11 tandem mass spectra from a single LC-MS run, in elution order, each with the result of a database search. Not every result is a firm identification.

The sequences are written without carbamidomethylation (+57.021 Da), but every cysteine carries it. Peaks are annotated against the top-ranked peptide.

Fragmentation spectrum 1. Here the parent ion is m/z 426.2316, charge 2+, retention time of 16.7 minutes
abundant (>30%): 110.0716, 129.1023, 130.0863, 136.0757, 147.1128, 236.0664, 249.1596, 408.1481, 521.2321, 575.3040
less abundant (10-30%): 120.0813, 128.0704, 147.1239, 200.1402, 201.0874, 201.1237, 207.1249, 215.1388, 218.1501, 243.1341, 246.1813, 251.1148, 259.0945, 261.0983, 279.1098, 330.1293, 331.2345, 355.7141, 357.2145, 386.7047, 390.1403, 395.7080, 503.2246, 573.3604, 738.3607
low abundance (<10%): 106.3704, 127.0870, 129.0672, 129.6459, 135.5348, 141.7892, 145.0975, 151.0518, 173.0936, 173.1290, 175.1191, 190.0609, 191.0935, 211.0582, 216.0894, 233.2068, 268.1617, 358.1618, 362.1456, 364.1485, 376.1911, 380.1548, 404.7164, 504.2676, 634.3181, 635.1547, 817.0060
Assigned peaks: 147.1128: y1; 218.1501: y2; 331.2345: y3; 573.3604: y5; 355.7141: y6(2+); 279.1098: b2; 408.1481: b3; 521.2321: b4; 634.3181: b5; 129.1023: y1-18; 130.0863: y1-17; 200.1402: y2-18; 201.1237: y2-17; 261.0983: b2-18; 390.1403: b3-18; 503.2246: b4-18; 251.1148: a2; 380.1548: a3; 215.1388: internal-EI-28; 243.1341: internal-EI; 110.0716: immonium H
Ranking:
1) (+26.02)-DHEILAK | 90%
Modified residues: an acetaldehyde adduct on the N-terminus; Precursor error: -7.3 ppm; Explained intensity: 51%; Source protein: Hsp10 protein (DASC09_005420, A0AAV5QEZ1)

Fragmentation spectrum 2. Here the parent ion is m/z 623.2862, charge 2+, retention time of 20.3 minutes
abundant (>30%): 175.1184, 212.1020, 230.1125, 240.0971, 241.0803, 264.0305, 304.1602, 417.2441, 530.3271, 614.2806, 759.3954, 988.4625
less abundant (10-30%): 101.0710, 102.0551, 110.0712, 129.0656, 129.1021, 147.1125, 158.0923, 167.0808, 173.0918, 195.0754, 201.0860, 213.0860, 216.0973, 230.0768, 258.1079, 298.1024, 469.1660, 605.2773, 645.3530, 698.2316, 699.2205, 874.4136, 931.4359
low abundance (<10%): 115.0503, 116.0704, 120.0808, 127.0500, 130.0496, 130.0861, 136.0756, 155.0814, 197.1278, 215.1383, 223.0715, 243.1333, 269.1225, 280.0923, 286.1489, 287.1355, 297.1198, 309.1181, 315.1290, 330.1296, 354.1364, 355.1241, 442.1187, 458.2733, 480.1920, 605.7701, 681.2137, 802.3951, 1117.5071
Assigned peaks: 175.1184: y1; 304.1602: y2; 417.2441: y3; 530.3271: y4; 645.3530: y5; 759.3954: y6; 931.4359: y8; 988.4625: y9; 1117.5071: y10; 258.1079: b2; 315.1290: b3; 158.0923: y1-17; 286.1489: y2-18; 240.0971: b2-18; 241.0803: b2-17; 297.1198: b3-18; 298.1024: b3-17; 354.1364: b4-18; 355.1241: b4-17; 469.1660: b5-18; 698.2316: b7-18; 699.2205: b7-17; 101.0710: a1; 230.1125: a2; 287.1355: a3; 614.2806: parent-18(2+); 115.0503: internal-GG; 215.1383: internal-IE-28; 230.0768: internal-DN; 243.1333: internal-IE; 102.0551: immonium E
Ranking:
1) QQ(+0.98)GGDNDLIER | 98%
Modified residues: deamidation on Q2; Precursor error: -4.4 ppm; Explained intensity: 67%; Source protein: Adenylosuccinate lyase (DASC09_011580, A0AAV5QGE6)

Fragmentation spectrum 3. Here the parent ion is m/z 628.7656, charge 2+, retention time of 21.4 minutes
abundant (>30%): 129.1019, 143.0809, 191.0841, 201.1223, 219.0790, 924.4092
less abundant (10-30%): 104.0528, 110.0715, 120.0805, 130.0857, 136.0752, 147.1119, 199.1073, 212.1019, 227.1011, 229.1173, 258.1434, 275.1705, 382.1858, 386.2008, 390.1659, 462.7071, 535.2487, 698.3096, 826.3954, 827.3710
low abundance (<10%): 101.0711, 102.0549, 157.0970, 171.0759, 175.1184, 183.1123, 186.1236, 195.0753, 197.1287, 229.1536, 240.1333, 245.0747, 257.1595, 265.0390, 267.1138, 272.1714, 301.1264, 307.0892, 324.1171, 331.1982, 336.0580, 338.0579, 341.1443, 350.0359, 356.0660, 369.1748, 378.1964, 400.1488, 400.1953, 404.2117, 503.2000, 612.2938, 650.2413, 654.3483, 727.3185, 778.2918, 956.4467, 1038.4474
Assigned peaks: -
Ranking: no reliable match

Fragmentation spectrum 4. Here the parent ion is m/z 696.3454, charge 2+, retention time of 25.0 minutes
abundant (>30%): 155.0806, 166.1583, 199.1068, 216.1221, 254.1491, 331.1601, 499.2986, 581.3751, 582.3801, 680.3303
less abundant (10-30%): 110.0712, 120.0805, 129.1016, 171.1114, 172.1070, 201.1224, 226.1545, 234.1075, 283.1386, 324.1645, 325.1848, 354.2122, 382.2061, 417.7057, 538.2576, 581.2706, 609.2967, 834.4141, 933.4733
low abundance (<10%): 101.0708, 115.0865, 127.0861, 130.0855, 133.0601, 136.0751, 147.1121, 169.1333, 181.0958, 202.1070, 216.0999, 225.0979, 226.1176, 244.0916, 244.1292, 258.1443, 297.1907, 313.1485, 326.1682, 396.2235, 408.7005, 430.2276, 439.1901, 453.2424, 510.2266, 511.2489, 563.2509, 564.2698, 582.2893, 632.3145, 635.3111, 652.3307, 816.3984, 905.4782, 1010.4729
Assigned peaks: 133.0601: y1; 234.1075: y2; 331.1601: y3; 430.2276: y4; 632.3145: y13(2+); 226.1176: b3; 283.1386: b4; 382.2061: b5; 453.2424: b6; 216.0999: y2-18; 313.1485: y3-18; 101.0708: a2; 354.2122: a5; 110.0712: immonium H
Ranking:
1) GAPGVAADVSHVPTN | 99%
Modified residues: none; Precursor error: -5.6 ppm; Explained intensity: 17%; Source protein: Malate dehydrogenase (DASC09_047050, A0AAV5QS28); Peptide ends: one end was not made by the enzyme

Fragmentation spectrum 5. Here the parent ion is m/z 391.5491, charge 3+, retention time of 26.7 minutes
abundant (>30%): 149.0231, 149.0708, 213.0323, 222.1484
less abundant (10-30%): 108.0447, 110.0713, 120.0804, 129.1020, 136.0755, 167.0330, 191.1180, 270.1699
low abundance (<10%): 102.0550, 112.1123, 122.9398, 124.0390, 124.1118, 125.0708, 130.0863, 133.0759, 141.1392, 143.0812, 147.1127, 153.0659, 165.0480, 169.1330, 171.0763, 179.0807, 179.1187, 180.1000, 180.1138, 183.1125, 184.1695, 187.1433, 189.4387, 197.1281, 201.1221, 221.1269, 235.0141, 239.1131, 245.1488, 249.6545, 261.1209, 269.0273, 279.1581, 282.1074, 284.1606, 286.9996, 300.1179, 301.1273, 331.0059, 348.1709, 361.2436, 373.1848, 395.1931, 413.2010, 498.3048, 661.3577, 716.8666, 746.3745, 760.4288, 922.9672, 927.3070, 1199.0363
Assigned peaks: 147.1127: y1; 361.2436: y3; 498.3048: y4; 249.6545: y4(2+); 661.3577: y5; 760.4288: y6; 197.1281: b2; 284.1606: b3; 413.2010: b4; 129.1020: y1-18; 130.0863: y1-17; 179.1187: b2-18; 395.1931: b4-18; 112.1123: a1; 169.1330: a2; 102.0550: immonium E; 110.0713: immonium H; 136.0755: immonium Y
Ranking:
1) (+26.02)-IGSEVYHTLK | 70%

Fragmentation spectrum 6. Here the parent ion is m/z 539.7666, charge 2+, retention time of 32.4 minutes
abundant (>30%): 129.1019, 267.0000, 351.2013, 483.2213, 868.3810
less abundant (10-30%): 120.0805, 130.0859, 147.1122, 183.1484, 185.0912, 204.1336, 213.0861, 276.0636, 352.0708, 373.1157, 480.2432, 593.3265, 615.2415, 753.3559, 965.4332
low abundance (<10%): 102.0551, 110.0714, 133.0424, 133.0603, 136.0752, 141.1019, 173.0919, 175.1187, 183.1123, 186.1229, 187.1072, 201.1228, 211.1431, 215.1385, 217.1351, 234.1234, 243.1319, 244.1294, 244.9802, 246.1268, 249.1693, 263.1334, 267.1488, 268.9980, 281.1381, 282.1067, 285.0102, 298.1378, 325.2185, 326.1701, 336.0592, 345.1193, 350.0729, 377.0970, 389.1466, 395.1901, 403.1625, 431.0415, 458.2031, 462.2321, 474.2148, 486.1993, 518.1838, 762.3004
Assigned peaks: -
Ranking: unassigned

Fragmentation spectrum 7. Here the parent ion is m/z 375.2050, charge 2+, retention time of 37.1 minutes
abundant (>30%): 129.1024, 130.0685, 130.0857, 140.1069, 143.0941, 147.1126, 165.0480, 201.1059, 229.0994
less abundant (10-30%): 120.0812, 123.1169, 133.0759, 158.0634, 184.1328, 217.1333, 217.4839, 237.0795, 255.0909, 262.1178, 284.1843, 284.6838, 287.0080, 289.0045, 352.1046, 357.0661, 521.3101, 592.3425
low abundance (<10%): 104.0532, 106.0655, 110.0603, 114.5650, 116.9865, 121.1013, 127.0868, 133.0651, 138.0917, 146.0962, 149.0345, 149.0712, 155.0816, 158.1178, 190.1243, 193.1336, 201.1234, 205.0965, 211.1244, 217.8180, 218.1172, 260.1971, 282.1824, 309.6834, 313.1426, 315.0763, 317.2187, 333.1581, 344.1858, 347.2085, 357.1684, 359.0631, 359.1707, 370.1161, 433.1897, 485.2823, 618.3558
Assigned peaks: 147.1126: y1; 260.1971: y2; 317.2187: y3; 521.3101: y5; 592.3425: y6; 158.0634: b1; 229.0994: b2; 433.1897: b4; 129.1024: y1-18; 130.0857: y1-17; 130.0685: a1; 201.1059: a2; 262.1178: internal-FGG; 333.1581: internal-AFGG; 104.0532: immonium M; 120.0812: immonium F
Ranking:
1) (+26.02)-MAFGGLK | 90%
Modified residues: an acetaldehyde adduct on the N-terminus; Precursor error: +1.7 ppm; Explained intensity: 44%; Source protein: Cytochrome c isoform 1 (DASC09_016170, A0AAV5QI83)

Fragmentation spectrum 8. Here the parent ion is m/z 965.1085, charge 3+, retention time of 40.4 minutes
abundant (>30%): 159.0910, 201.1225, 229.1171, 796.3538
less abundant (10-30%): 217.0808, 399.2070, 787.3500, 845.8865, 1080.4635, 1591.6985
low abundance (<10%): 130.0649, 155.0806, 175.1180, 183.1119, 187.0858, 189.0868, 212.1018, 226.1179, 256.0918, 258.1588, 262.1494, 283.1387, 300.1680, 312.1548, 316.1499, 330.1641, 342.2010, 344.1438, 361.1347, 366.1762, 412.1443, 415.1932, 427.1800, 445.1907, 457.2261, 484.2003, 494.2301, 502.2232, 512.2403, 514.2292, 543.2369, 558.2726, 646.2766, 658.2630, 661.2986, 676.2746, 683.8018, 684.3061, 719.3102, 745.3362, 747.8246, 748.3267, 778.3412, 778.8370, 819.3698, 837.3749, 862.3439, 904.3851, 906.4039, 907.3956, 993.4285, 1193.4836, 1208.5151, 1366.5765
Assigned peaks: -
Ranking: not identified

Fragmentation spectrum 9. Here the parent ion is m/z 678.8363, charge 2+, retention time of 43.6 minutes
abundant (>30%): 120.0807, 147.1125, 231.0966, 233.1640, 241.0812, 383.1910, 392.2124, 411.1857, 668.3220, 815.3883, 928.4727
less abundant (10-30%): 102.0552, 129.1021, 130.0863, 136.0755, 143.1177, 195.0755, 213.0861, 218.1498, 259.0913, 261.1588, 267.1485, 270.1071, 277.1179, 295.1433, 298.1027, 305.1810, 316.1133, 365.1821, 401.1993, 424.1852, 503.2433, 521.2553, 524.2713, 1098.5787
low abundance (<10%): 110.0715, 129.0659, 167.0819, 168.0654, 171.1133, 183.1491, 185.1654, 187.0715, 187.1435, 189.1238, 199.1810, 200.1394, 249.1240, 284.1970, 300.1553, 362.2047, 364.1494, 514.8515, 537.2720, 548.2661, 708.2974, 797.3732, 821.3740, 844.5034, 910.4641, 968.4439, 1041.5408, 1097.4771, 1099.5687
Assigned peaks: -
Ranking: no confident match

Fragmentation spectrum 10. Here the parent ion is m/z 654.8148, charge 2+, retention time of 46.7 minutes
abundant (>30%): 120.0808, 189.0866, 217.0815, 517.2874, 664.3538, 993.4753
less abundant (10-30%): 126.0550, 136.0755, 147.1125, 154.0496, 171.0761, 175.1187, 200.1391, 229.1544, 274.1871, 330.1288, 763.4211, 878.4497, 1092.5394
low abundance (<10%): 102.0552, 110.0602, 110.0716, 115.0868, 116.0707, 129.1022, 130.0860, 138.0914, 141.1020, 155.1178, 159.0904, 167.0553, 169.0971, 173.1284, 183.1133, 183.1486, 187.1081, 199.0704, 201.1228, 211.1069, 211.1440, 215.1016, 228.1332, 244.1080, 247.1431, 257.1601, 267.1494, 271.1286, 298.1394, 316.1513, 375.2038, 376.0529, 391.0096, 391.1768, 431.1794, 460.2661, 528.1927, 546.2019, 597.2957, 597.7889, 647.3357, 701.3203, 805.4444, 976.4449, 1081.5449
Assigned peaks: -
Ranking: none found

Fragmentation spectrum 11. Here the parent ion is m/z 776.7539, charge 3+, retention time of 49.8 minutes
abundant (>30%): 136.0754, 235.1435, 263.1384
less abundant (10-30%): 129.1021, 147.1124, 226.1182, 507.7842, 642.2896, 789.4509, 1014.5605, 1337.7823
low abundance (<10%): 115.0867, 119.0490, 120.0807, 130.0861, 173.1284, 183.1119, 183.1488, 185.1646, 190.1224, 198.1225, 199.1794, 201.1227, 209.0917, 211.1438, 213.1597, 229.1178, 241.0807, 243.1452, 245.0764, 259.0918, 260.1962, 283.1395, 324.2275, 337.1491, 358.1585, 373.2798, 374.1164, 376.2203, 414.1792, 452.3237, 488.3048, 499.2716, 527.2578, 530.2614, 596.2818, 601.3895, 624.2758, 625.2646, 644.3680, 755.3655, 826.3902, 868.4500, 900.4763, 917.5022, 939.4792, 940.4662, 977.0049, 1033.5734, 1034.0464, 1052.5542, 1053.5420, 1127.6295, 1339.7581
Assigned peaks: 147.1124: y1; 260.1962: y2; 373.2798: y3; 488.3048: y4; 129.1021: y1-18; 130.0861: y1-17; 120.0807: immonium F
Ranking:
1) GARLACRAVEFIEQHTDLLK isolated at M+1 | 75%

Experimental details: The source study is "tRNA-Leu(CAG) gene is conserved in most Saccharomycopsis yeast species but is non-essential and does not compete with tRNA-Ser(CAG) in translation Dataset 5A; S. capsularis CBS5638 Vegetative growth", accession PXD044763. The analysed material came from Saccharomycopsis capsularis. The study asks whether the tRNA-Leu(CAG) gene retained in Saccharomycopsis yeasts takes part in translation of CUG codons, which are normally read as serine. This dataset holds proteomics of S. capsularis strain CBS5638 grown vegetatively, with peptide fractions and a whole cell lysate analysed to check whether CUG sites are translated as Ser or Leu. Conditions of this sample: strain: CBS5638; material: cells; time: 3 days (vegetative growth); medium: YPD agar. Proteins were proteolysed with trypsin. Precursors were fragmented using HCD; instrument: Q Exactive.